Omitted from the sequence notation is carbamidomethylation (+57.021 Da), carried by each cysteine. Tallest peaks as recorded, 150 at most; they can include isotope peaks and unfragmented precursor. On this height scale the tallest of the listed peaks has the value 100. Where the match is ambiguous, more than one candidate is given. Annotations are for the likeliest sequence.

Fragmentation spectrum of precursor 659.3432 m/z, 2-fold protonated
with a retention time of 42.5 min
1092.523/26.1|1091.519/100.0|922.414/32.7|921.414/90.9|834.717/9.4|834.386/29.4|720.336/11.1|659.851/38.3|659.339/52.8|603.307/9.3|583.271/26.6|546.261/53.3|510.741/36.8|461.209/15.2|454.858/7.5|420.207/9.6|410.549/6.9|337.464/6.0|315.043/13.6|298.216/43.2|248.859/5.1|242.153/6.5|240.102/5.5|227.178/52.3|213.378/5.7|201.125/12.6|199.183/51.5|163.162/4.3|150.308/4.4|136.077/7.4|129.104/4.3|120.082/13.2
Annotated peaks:
420.207,y4
583.271,y5 +Y
720.336,y6 +H
834.386,y7 +N
921.414,y8 +S
461.209,y8^2+
510.741,y9^2+ +V
1091.519,y10 +A
546.261,y10^2+
227.178,b2 +LI
298.216,b3 +A
199.183,a2
136.077,imm Y
922.414,y8 13C
1092.523,y10 13C
Best match: LIAVSNHYGGMR
Reliability: 0.99
Could also be: none close
Explained intensity: 74%
Cleavages seen: 7 of 11
Protein match: Ubiquitin carboxyl-terminal hydrolase 11 (USP11, P51784)
Position in protein: 874-885
Taxon: Homo sapiens
Measured neutral mass: 1316.672 Da
Order taken from the database: G9-R12

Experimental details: The sample under study is from Homo sapiens. The peptide ions were fragmented by HCD.